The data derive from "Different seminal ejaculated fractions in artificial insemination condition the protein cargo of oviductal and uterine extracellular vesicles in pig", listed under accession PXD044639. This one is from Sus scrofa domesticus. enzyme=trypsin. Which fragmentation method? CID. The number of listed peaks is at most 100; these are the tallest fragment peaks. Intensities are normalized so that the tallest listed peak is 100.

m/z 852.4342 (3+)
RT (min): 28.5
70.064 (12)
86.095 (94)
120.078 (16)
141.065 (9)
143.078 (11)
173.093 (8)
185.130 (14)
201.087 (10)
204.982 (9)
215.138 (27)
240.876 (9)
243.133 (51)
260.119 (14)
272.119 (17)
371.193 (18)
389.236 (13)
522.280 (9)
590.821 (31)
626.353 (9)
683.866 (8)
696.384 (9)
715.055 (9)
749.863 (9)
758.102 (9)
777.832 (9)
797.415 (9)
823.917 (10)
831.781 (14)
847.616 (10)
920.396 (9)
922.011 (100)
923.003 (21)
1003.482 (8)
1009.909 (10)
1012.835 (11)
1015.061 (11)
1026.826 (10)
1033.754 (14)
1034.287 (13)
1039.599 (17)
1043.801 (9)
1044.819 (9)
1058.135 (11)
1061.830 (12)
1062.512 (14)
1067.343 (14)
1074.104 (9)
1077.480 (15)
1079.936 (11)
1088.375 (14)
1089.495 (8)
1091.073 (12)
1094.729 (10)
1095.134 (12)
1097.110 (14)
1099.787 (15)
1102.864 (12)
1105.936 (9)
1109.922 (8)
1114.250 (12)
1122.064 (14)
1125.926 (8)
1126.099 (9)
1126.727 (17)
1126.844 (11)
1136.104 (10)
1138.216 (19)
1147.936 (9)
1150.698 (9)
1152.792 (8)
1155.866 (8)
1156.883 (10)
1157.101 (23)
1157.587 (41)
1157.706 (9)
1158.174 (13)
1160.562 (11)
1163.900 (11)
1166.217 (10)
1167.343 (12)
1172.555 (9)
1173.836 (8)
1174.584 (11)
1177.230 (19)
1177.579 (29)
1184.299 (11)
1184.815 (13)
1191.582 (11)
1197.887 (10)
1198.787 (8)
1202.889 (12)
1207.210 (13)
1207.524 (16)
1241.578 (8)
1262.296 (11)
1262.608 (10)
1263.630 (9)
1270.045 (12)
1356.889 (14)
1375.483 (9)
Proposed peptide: IEAGLDLLHFALAEADC(cam)LDVLEK
Estimated confidence: highly likely, 90%
Runners-up: none
Formula: C114H183N27O37S; Calculated monoisotopic mass: 2554.2989 Da; Error: -7.1 ppm; Intensity explained: 21%; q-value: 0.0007; Precursor neutral mass: 2554.281 Da; Order not shown by the fragments: I1-E2, A3-G4, L5-A11, A13-E14, A15-V20, L21-K23
Peak identities:
  389.236 y3 +LEK
  1062.512 y9
  1262.608 y11 +AE
  1157.101 y21(2+)
  243.133 b2 +IE
  371.193 b4 +AG
  590.821 b11(2+)
  215.138 a2
  86.095 immonium L/I
  120.078 immonium F